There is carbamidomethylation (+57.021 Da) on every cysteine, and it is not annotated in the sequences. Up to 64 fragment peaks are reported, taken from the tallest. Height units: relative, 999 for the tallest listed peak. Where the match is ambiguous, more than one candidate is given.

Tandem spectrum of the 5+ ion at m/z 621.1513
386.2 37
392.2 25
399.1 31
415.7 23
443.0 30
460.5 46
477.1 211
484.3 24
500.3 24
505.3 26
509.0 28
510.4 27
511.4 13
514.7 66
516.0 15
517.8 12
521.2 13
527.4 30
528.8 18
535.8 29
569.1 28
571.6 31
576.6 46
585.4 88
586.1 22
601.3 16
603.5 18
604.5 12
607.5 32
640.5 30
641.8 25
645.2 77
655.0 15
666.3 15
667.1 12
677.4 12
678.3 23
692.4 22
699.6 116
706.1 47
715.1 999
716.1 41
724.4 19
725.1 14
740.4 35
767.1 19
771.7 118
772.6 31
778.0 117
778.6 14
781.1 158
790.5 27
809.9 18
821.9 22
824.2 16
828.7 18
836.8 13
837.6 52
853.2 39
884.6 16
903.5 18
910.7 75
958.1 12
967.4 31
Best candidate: NKGVQLMLDAVIDYLPSPLDVKPIIGHR - 99%
Modified residues: none | Chemical formula: C141H233N37O39S | Monoisotopic mass: 3100.7107 Da | Precursor error: +3.0 ppm | Precursor neutral mass: 3100.720 Da | Order not fixed by the main ion series: N1-Q5, L8-V11, P16-K22, P23-R28
Ions assigned:
386.2 37 unknown
392.2 25 unknown
399.1 31 unknown
415.7 23 unknown
443.0 30 unknown
460.5 46 unknown
477.1 211 unknown
484.3 24 unknown
500.3 24 unknown
505.3 26 unknown
509.0 28 unknown
510.4 27 unknown
511.4 13 unknown
514.7 66 unknown
516.0 15 unknown
517.8 12 unknown
521.2 13 unknown
527.4 30 b5
528.8 18 unknown
535.8 29 unknown
569.1 28 unknown
571.6 31 unknown
576.6 46 unknown
585.4 88 b11++
586.1 22 unknown
601.3 16 unknown
603.5 18 unknown
604.5 12 unknown
607.5 32 unknown
640.5 30 b6
641.8 25 unknown
645.2 77 unknown
655.0 15 unknown
666.3 15 unknown
667.1 12 unknown
677.4 12 unknown
678.3 23 unknown
692.4 22 y6
699.6 116 b13++
706.1 47 unknown
715.1 999 y13++
716.1 41 unknown
724.4 19 unknown
725.1 14 unknown
740.4 35 unknown
767.1 19 unknown
771.7 118 y14++
772.6 31 unknown
778.0 117 y21+++
778.6 14 unknown
781.1 158 b14++
790.5 27 unknown
809.9 18 unknown
821.9 22 unknown
824.2 16 unknown
828.7 18 unknown
836.8 13 unknown
837.6 52 b15++
853.2 39 unknown
884.6 16 unknown
903.5 18 unknown
910.7 75 y16++
958.1 12 unknown
967.4 31 unknown

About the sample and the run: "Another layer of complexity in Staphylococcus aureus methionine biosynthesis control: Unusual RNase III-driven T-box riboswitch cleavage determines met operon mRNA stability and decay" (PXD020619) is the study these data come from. Sample organism: Staphylococcus aureus subsp. aureus str. Newman. For digestion, trypsin was used. Precursor fragmentation: CID. Expect fragment mass errors of up to 0.5 m/z.